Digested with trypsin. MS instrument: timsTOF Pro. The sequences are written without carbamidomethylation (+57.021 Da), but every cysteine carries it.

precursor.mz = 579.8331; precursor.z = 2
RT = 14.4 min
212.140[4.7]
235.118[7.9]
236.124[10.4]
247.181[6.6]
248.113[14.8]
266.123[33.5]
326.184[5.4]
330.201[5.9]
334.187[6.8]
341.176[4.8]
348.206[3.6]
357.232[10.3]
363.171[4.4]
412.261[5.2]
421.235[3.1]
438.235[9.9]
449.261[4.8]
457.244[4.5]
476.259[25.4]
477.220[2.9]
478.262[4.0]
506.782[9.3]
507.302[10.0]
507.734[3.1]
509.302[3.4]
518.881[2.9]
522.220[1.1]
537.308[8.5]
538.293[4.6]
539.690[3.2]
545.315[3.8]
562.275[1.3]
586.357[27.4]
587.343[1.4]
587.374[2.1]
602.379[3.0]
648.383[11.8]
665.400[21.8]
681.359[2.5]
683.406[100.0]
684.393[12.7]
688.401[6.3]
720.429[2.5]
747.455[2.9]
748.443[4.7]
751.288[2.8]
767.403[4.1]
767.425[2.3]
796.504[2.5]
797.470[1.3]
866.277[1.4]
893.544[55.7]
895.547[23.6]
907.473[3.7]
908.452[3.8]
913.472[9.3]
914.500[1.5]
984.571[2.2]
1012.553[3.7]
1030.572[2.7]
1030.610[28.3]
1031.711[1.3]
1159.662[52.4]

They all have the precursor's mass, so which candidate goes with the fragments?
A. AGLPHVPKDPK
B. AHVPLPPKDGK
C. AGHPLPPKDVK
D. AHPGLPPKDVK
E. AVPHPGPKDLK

Candidate C: AGHPLPPKDVK. Matched b and y ion counts: 5 for A, 2 for B, 12 for C, 9 for D and 2 for E.

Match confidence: 0.99
Fragment matches: [(586.357, "y5"), (683.406, "y6"), (796.504, "y7"), (893.544, "y8"), (1030.610, "y9"), (266.123, "b3"), (363.171, "b4"), (476.259, "b5"), (913.472, "b9"), (457.244, "b9^2"), (1012.553, "b10"), (506.782, "b10^2"), (665.400, "y6-H2O"), (507.302, "y9-NH3^2"), (248.113, "b3-H2O"), (235.118, "int HP"), (438.235, "int PPKD")]